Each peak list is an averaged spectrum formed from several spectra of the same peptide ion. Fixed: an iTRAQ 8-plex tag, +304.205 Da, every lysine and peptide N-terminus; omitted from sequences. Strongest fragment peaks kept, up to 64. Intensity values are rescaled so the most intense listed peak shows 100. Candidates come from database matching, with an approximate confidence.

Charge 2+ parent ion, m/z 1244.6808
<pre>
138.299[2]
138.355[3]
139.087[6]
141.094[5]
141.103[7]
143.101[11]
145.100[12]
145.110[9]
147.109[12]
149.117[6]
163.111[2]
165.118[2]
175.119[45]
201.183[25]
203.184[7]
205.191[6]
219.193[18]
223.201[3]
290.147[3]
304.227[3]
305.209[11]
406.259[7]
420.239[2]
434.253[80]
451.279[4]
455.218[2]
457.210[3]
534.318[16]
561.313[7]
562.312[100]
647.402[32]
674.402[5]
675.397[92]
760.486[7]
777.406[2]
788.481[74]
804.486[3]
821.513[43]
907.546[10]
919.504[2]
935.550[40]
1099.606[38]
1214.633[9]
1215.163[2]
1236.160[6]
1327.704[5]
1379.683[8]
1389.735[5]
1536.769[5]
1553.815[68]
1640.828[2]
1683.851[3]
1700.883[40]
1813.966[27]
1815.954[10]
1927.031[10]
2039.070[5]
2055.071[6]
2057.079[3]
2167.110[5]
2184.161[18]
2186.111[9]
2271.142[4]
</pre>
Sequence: EQIIFPEIDYDKVDR, probability 0.99
Chemical formula: C99[13C]14H178N26[15N]2O34
Theoretical neutral mass: 2487.3471 Da
Matched intensity: 77%
From protein: Large ribosomal subunit protein uL5 (rplE, P62399)
Position in protein: 134-148
Residues whose order the peaks leave open: P6-E7, Y10-D11, K12-V13
Fragment matches: 562.312 (b2), 675.397 (b3), 434.253 (b1), 788.481 (b4), 1553.815 (y10), 175.119 (y1), 821.513 (y4), 935.550 (b5), 1700.883 (y11), 1099.606 (y6), 647.402 (a3), 1813.966 (y12), 534.318 (a2), 305.209 (whole tag), 1927.031 (y13), 907.546 (a5), 1214.633 (y7), 406.259 (a1), 760.486 (a4), 2055.071 (y14), 1236.160 (precursor-NH3^2), 1327.704 (y8), 1536.769 (y10-NH3), 1389.735 (b9), 804.486 (y4-NH3), 290.147 (y2), 1683.851 (y11-NH3), 777.406 (y10^2), 455.218 (int(PEID)), 919.504 (y5-NH3)

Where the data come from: Species of origin: Escherichia coli. Ions fragmented via HCD.